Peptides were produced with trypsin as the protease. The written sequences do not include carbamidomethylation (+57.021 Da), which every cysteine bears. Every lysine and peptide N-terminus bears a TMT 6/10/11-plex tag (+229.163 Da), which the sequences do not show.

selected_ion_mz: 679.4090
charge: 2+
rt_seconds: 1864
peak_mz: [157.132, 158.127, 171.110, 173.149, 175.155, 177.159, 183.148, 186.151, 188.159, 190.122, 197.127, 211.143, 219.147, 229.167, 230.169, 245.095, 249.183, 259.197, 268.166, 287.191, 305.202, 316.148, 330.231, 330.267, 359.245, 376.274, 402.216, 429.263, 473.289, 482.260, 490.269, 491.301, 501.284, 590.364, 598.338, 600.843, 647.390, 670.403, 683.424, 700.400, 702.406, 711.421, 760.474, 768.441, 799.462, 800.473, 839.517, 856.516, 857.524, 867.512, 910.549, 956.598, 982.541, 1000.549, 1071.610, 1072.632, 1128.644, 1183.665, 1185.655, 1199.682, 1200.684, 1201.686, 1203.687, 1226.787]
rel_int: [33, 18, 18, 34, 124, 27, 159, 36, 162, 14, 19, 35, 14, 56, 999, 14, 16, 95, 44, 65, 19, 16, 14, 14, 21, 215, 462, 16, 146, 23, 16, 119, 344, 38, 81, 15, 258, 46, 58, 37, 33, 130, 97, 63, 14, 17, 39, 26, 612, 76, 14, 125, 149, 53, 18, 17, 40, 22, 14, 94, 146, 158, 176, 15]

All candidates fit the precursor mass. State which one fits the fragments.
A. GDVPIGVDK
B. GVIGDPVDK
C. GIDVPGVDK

Option: A; peptide: GDVPIGVDK.

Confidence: near certain, 99%
Ions assigned: 376.274 y(1); 491.301 y(2); 590.364 y(3); 647.390 y(4); 760.474 y(5); 857.524 y(6); 429.263 y(6)++; 956.598 y(7); 1071.610 y(8); 287.191 b(1); 402.216 b(2); 501.284 b(3); 598.338 b(4); 711.421 b(5); 768.441 b(6); 867.512 b(7); 982.541 b(8); 359.245 y(1)-NH3; 839.517 y(6)-H2O; 259.197 a(1); 473.289 a(3); 683.424 a(5); 670.403 precursor-H2O++; 171.110 int. IG; 183.148 int. PI-CO; 197.127 int. VP; 211.143 int. PI; 268.166 int. PIG; 482.260 int. PIGVD; 230.169 cleaved tag